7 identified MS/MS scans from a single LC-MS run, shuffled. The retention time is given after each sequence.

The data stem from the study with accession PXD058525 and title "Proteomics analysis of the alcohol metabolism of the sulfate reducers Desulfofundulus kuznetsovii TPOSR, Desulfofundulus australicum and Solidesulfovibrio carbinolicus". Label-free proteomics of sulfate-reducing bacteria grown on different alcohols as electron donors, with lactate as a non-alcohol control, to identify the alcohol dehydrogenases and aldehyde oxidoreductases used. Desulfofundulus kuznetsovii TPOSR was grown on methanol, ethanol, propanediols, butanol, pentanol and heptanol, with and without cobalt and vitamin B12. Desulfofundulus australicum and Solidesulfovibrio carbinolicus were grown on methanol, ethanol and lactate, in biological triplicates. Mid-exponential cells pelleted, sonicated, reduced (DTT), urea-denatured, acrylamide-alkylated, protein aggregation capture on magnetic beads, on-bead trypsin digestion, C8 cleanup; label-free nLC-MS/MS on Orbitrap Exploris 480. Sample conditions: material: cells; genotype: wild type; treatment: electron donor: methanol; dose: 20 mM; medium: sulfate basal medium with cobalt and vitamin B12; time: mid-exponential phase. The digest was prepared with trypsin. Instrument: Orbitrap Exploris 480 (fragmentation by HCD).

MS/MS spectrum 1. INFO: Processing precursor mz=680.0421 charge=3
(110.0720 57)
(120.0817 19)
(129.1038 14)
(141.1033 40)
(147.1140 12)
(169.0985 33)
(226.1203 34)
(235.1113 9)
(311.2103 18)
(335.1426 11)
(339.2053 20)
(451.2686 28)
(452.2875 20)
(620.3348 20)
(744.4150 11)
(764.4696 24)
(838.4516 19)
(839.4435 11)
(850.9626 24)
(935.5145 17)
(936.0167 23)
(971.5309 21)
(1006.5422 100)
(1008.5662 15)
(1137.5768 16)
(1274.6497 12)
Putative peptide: PAGILIAQHMPAAFTGPFAK
Probability correct: 99%
Peak assignments:
110.0720	imm H
120.0817	imm F
129.1038	y1-H2O
141.1033	a2
147.1140	y1
169.0985	b2
226.1203	b3
311.2103	a4
339.2053	b4
451.2686	b9++
452.2875	b5
764.4696	b8
838.4516	y8
935.5145	y18++
936.0167	y18++ M+1
1006.5422	y10
1137.5768	y11
1274.6497	y12
Eluted at 47.4 min

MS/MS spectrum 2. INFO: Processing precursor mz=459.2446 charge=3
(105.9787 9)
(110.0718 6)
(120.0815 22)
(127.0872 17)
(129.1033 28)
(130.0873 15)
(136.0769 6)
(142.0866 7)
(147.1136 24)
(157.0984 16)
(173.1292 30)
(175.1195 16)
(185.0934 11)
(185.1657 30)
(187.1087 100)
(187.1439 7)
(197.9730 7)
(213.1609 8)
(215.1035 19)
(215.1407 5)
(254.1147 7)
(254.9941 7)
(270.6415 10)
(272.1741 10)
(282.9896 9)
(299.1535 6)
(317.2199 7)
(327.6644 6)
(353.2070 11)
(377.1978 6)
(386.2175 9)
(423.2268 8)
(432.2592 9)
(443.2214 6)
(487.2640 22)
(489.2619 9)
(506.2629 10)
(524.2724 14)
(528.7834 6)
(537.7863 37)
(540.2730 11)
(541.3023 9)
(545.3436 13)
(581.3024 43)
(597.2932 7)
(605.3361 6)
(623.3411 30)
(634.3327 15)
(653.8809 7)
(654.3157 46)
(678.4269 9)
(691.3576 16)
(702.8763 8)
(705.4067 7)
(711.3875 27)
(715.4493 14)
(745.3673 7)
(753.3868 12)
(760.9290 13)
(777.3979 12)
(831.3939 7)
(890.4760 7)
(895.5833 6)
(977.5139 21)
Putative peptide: PPEVTVVGGPMHR
Probability correct: 99%
Peak assignments:
110.0718	imm H
175.1195	y1
270.6415	y4++
299.1535	y5++
327.6644	y6++
377.1978	y7++
423.2268	b4
443.2214	y3
506.2629	b5-H2O
524.2724	b5
540.2730	y4
597.2932	y5
605.3361	b6-H2O
623.3411	b6
654.3157	y6
753.3868	y7
Eluted at 25.3 min

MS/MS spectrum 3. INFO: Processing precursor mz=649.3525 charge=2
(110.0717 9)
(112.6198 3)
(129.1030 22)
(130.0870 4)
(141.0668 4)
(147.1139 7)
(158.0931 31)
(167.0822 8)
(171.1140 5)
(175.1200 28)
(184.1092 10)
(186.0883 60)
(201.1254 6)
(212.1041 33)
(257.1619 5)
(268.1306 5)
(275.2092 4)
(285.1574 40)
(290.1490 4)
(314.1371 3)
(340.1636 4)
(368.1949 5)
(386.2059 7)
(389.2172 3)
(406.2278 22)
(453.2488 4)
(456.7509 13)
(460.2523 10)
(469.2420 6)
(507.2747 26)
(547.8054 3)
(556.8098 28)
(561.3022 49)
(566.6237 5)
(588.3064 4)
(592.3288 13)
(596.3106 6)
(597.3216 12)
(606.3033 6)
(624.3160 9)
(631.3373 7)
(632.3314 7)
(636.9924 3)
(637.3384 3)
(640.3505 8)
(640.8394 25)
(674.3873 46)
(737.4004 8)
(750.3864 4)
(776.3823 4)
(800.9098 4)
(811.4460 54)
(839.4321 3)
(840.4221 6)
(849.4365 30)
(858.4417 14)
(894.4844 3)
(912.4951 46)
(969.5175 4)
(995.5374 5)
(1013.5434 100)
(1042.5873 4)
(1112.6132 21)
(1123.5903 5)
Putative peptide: NAVTTHITAVDR
Probability correct: 99%
Peak assignments:
110.0717	imm H
158.0931	a2
171.1140	internal-AV
175.1200	y1
186.0883	b2
201.1254	internal-VT
257.1619	a3
268.1306	b3-NH3
285.1574	b3
290.1490	y2
340.1636	internal-TTH
368.1949	b4-H2O
386.2059	b4
389.2172	y3
406.2278	y7++
453.2488	internal-TTHI
456.7509	y8++
460.2523	y4
469.2420	b5-H2O
507.2747	y9++
547.8054	y10-H2O++
556.8098	y10++
561.3022	y5
592.3288	y11++
606.3033	b6-H2O
624.3160	b6
640.3505	prec-H2O++
640.8394	prec-NH3++
674.3873	y6
737.4004	b7
811.4460	y7
894.4844	y8-H2O
912.4951	y8
995.5374	y9-H2O
1013.5434	y9
1112.6132	y10
1123.5903	b11
Eluted at 23.7 min

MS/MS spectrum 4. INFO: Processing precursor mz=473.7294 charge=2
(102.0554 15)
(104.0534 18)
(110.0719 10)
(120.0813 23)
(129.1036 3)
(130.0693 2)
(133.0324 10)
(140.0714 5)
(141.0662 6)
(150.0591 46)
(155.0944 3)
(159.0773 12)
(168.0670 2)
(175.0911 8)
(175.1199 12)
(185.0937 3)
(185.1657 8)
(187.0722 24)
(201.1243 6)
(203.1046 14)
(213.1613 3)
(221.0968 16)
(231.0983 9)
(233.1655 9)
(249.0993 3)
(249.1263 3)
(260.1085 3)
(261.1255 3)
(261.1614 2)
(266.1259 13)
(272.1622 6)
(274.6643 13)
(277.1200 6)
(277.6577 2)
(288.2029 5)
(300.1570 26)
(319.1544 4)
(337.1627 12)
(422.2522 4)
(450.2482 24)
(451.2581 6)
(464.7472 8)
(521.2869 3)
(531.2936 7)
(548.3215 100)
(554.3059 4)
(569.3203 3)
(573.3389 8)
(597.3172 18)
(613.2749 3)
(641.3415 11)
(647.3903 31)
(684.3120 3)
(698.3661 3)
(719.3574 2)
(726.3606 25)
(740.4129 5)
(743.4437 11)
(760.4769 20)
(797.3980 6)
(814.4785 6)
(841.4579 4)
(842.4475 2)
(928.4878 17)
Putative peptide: HQAIFEAM
Probability correct: 99%
Peak assignments:
102.0554	imm E
104.0534	imm M
110.0719	imm H
120.0813	imm F
150.0591	y1
221.0968	y2
249.0993	b2-NH3
266.1259	b2
319.1544	b3-H2O
337.1627	b3
422.2522	a4
450.2482	b4
569.3203	a5
597.3172	b5
698.3661	a6
726.3606	b6
797.3980	b7
Eluted at 26.5 min

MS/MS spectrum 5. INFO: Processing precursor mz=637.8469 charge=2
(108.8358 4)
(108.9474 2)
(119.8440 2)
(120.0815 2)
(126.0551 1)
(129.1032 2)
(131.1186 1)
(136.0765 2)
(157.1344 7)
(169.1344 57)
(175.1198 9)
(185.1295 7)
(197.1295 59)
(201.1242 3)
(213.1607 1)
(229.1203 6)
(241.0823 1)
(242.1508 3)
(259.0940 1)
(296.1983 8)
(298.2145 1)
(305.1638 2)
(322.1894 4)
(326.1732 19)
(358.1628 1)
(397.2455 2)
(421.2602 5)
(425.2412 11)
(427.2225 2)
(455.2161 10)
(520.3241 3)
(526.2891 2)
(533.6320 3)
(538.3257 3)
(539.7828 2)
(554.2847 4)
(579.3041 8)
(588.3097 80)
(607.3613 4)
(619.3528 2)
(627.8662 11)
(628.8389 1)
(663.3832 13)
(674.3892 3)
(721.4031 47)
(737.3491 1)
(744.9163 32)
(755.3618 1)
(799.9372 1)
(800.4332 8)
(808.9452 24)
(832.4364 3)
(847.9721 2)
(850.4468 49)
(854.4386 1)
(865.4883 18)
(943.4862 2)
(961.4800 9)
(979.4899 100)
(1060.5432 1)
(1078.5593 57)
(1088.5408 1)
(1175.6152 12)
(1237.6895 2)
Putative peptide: VPVEEGGSVVFR
Probability correct: 99%
Peak assignments:
120.0815	imm F
169.1344	a2
175.1198	y1
197.1295	b2
201.1242	internal-VE-CO
229.1203	internal-VE
241.0823	internal-EE-H2O
259.0940	internal-EE
296.1983	b3
305.1638	y2-NH3
322.1894	y2
326.1732	internal-PVE
358.1628	internal-VEE
397.2455	a4
421.2602	y3
425.2412	b4
455.2161	internal-PVEE
520.3241	y4
526.2891	a5
539.7828	y10++
554.2847	b5
579.3041	y11-H2O++
588.3097	y11++
607.3613	y5
628.8389	prec-H2O++
721.4031	y7
737.3491	b8-H2O
755.3618	b8
832.4364	y8-H2O
850.4468	y8
961.4800	y9-H2O
979.4899	y9
1060.5432	y10-H2O
1078.5593	y10
1175.6152	y11
Eluted at 32.3 min

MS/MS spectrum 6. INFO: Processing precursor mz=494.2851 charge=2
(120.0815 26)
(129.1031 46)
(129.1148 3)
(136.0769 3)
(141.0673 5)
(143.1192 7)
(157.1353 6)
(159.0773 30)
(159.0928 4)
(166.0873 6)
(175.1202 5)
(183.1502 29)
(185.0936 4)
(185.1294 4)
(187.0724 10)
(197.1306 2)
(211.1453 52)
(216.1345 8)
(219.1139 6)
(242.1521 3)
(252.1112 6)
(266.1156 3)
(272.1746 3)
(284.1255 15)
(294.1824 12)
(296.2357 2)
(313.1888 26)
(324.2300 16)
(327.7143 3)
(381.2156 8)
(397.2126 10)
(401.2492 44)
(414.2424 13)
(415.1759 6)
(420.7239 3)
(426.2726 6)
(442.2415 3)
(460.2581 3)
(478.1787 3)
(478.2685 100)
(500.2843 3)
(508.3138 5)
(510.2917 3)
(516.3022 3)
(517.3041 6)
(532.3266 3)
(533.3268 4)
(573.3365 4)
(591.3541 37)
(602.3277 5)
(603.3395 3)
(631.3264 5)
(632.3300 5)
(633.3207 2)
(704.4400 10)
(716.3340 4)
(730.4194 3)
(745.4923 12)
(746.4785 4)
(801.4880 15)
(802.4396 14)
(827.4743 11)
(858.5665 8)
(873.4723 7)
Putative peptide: DAPLIPSKF
Probability correct: 99%
Peak assignments:
120.0815	imm F
159.0773	a2
166.0873	y1
183.1502	internal-PL-CO
185.0936	internal-PS
187.0724	b2
211.1453	internal-PL
216.1345	internal-SK
266.1156	b3-H2O
284.1255	b3
294.1824	y2
313.1888	internal-PSK
324.2300	internal-PLI
381.2156	y3
397.2126	b4
401.2492	y7++
426.2726	internal-IPSK
460.2581	y4-H2O
478.2685	y4
508.3138	internal-PLIPS
510.2917	b5
591.3541	y5
704.4400	y6
801.4880	y7
Eluted at 30.8 min

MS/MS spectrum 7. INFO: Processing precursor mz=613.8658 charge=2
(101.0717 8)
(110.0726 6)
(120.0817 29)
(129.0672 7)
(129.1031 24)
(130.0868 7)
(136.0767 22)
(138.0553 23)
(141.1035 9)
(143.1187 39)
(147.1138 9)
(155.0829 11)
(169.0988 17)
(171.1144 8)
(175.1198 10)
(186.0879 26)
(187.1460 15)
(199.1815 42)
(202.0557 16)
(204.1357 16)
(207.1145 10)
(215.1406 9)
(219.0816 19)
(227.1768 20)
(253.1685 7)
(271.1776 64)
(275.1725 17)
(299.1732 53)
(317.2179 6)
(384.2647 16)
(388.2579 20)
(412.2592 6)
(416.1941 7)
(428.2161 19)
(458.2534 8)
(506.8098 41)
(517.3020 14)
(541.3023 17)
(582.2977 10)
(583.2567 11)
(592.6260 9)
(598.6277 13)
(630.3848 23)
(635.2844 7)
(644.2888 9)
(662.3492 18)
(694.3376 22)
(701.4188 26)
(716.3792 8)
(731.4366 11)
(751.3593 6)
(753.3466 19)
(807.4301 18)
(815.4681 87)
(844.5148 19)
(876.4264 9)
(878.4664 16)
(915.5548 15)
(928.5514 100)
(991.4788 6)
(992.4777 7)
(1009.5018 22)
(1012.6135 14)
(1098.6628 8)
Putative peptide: GAGIINALEIAGK
Probability correct: 99%
Peak assignments:
101.0717	a2
129.0672	b2
129.1031	y1-H2O
130.0868	y1-NH3
147.1138	y1
186.0879	b3
204.1357	y2
271.1776	a4
275.1725	y3
299.1732	b4
384.2647	a5
388.2579	y4
412.2592	b5
428.2161	internal-NALE
517.3020	y5
630.3848	y6
701.4188	y7
815.4681	y8
928.5514	y9
1098.6628	y11
Eluted at 33.6 min